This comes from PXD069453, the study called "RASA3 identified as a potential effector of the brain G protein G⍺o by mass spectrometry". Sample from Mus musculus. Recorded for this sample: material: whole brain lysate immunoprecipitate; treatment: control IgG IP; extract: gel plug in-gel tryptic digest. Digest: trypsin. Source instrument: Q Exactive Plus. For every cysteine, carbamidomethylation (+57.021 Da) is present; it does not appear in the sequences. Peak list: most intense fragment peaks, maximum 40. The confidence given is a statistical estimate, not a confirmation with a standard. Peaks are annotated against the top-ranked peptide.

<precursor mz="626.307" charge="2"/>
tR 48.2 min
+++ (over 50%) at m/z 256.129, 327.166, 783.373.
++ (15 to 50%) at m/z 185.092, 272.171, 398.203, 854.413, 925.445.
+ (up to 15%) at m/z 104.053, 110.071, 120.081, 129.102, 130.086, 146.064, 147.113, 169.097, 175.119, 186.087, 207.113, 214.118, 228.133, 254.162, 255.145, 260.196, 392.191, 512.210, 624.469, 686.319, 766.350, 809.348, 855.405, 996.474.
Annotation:
y1 +R: 175.119
y2 +P: 272.171
y8: 686.319
y9 +P: 783.373
y9^2+: 392.191
y10 +A: 854.413
y11 +A: 925.445
b2 +[+42.0106]-AA: 185.092
b3 +A: 256.129
b4 +A: 327.166
b5 +A: 398.203
y2-H2O: 254.162
y2-NH3: 255.145
y9-NH3: 766.350
a3: 228.133
int AP: 169.097
int AAA: 214.118
Ranked matches:
#1 [+42.0106]-AAAAAAPGGGGGEPR (secure)
Modified residues: acetylation on the N-terminus
Theoretical neutral mass: 1250.6004 Da
Backbone bonds with an ion: 8 of 14
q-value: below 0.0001
Organism: Mus musculus